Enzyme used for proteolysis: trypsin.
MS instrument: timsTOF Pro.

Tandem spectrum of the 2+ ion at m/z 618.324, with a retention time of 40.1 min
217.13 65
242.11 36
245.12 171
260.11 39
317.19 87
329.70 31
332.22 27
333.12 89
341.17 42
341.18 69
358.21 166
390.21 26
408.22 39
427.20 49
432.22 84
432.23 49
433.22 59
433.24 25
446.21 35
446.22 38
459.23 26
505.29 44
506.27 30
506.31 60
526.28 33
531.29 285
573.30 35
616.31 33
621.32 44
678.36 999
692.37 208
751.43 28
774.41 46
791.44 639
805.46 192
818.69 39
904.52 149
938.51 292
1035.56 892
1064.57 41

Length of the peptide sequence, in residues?
Residues: 11.

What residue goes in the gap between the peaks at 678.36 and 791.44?
The peaks are 113.08 apart, matching leucine or isoleucine (L/I) with residue mass 113.08.

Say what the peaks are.
678.36 y6+ | 1035.56 y9+ | 791.44 y7+ | 938.51 y8+ | 531.29 y5+ | 358.21 internal-PFI | 317.19 y3+ | 432.22 y4+ | 427.20 b4-H2O+ | 774.41 y7-NH3+

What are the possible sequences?
AEPFIFVDAAR
Conf.: 99%
Not ruled out: none in contention

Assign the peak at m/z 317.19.
m/z 317.19 = y3+; the last 3 residues (AAR), charge 1+.

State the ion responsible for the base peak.
The signal at m/z 678.36 corresponds to y6+, namely the last 6 residues (FVDAAR), charge 1+.